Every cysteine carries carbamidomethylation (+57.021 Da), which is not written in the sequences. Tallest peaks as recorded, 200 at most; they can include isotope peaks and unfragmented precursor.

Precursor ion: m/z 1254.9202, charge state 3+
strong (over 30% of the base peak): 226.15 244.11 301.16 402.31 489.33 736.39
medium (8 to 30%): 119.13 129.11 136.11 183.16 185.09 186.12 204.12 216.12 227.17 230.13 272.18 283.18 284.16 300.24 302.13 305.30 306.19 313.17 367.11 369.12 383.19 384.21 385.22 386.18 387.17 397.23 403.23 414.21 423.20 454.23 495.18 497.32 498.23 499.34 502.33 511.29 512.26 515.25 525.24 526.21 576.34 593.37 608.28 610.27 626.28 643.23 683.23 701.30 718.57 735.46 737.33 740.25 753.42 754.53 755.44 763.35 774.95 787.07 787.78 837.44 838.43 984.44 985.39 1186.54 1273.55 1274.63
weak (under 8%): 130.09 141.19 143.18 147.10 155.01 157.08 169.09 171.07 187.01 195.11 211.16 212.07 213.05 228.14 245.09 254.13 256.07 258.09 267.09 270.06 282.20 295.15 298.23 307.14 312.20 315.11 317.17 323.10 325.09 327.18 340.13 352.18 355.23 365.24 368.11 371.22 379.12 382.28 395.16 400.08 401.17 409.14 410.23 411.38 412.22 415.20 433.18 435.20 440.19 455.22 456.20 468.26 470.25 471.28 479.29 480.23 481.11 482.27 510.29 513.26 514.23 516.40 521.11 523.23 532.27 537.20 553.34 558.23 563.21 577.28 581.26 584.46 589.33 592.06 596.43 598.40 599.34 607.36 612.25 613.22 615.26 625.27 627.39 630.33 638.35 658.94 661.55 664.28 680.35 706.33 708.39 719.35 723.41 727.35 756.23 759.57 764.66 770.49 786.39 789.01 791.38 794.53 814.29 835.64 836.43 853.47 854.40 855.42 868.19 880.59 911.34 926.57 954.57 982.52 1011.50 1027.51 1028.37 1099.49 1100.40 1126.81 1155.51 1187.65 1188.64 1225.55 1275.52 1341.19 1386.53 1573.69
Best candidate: NEGITQPLPDSPKPMGTDQAIDALSSDFTCSSPTGK - high
Bond coverage: 20 of 35
Neutral mass: 3761.739 Da
Residues whose order the peaks leave open: N1-E2, P9-I21, D22-L24
Interpreted peaks: 129.11 y1-H2O; 147.10 y1; 186.12 y2-H2O; 204.12 y2; 216.12 a2; 226.15 b2-H2O; 244.11 b2; 283.18 b3-H2O; 284.16 b3-NH3; 301.16 b3; 305.30 y3; 384.21 y4-H2O; 397.23 b4-NH3; 402.31 y4; 403.23 y4 iso1; 414.21 b4; 415.20 b4 iso1; 489.33 y5; 497.32 b5-H2O; 515.25 b5; 516.40 b5 iso1; 576.34 y6; 577.28 y6 iso1; 626.28 b6-NH3; 643.23 b6; 723.41 b7-NH3; 736.39 y7; 737.33 y7 iso1; 740.25 b7; 787.07 y15²⁺; 837.44 y8; 838.43 y8 iso1; 853.47 b8; 854.40 b8 iso1; 984.44 y9; 1099.49 y10; 1186.54 y11; 1187.65 y11 iso1; 1273.55 y12; 1274.63 y12 iso1

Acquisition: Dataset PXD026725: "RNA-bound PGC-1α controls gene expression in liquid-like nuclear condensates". Organism(s): Mus musculus. Cleavage enzyme: trypsin. Fragment m/z values are accurate only to about 0.5.